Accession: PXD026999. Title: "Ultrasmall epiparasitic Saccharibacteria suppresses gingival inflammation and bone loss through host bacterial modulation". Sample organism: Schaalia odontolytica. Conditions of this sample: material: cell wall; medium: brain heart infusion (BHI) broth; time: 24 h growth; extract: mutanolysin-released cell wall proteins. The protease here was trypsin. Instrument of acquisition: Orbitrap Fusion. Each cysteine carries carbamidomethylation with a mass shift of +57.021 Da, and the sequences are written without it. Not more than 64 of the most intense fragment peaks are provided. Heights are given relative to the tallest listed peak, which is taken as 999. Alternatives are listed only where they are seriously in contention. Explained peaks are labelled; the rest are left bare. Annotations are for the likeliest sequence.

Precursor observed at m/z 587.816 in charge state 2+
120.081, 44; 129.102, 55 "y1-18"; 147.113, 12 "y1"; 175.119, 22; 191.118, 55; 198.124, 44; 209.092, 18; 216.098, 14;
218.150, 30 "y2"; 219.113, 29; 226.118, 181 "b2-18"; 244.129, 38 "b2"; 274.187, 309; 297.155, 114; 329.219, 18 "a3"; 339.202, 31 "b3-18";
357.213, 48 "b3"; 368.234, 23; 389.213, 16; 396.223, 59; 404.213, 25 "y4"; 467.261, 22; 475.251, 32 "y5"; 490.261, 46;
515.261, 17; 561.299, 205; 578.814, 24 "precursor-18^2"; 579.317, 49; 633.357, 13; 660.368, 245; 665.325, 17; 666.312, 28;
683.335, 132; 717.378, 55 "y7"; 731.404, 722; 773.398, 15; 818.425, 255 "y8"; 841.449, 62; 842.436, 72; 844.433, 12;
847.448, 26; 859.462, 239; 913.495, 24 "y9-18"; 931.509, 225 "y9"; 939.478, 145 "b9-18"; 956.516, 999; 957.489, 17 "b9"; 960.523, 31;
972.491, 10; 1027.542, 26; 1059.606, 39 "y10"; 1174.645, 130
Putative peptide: DKLTELAGEAK
Est. probability: 90%
PTMs: none; Chemical formula: C50H87N13O19; Calculated mass: 1173.6241 Da; Measured neutral mass: 1173.617 Da; Order taken from the database: E5-L6, G8-E9
Likely also present: FAPQAVATDVR (2+), giving y1 175.119, b2 219.113, y2 274.187, y3 389.213, y4 490.261, b5 515.261, y5 561.299, y6 660.368, y7 731.404, y8 859.462, y9 956.516